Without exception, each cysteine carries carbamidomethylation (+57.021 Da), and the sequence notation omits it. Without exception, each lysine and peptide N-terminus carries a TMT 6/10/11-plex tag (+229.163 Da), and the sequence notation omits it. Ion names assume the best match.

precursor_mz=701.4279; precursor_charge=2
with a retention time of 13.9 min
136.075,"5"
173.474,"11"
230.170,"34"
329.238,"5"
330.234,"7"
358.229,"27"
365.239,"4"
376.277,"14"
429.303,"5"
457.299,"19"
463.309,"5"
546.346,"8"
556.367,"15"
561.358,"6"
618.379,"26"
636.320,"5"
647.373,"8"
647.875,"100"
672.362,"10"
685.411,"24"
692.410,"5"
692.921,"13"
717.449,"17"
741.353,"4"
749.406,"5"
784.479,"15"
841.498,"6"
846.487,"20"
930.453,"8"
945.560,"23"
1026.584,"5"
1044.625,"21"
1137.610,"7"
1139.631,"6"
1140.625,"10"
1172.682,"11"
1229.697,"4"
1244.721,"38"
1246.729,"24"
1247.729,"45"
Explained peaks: 376.277 y1 +K; 561.358 y3 +GQ; 618.379 y4 +G; 717.449 y5 +V; 846.487 y6 +E; 945.560 y7 +V; 1044.625 y8 +V; 358.229 b1 +Q; 457.299 b2 +V; 556.367 b3 +V; 685.411 b4 +E; 784.479 b5 +V; 841.498 b6 +G; 1026.584 b8 +GQ; 330.234 a1; 429.303 a2; 692.921 prec-NH3 2+; 230.170 intact tag
Candidates:
1. QVVEVGGQK - very high, 99%
PTMs: only the fixed ones | Explained intensity: 47% | Backbone bonds with an ion: 7 of 8 | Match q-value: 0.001 | Neutral mass: 1400.841 Da

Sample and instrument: Species: Chlamydomonas reinhardtii. Sample details: material: extracellular vesicles from culture medium. Enzyme: trypsin. MS/MS on Orbitrap Fusion, fragmentation by HCD.